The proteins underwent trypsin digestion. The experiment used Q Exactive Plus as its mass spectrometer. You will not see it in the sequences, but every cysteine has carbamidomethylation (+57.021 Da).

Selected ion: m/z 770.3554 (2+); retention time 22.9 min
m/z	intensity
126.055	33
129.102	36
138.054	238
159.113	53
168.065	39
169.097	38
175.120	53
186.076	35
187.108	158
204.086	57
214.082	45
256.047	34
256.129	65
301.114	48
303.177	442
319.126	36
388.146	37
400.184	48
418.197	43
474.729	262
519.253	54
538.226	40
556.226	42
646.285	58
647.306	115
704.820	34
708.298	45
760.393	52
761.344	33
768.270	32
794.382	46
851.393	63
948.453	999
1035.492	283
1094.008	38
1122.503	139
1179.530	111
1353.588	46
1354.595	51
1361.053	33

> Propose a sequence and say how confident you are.
VSSSGSSPGFQTDQR
Confidence: 99%
Close rivals: none found

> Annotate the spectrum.
175.120: y1 | 303.177: y2 | 519.253: y4 | 647.306: y5 | 794.382: y6 | 851.393: y7 | 948.453: y8 | 474.729: y8 2+ | 1035.492: y9 | 1179.530: y11 | 1353.588: y13 | 187.108: b2 | 418.197: b5 | 1122.503: b12 | 169.097: b2-H2O | 256.129: b3-H2O | 400.184: b5-H2O | 159.113: a2 | 761.344: prec-H2O 2+ | 319.126: internal SSSG | 646.285: internal PGFQTD | 1354.595: y13 iso1

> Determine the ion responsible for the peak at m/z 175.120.
The signal at m/z 175.120 corresponds to y1, namely the last residue (R), charge 1+.

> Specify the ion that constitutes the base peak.
The identity of the m/z 948.453 peak is y8: the last 8 residues (PGFQTDQR), charge 1+.

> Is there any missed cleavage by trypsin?
No missed sites.

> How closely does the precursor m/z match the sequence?
Error +0.1 ppm vs. calculated m/z 770.3553.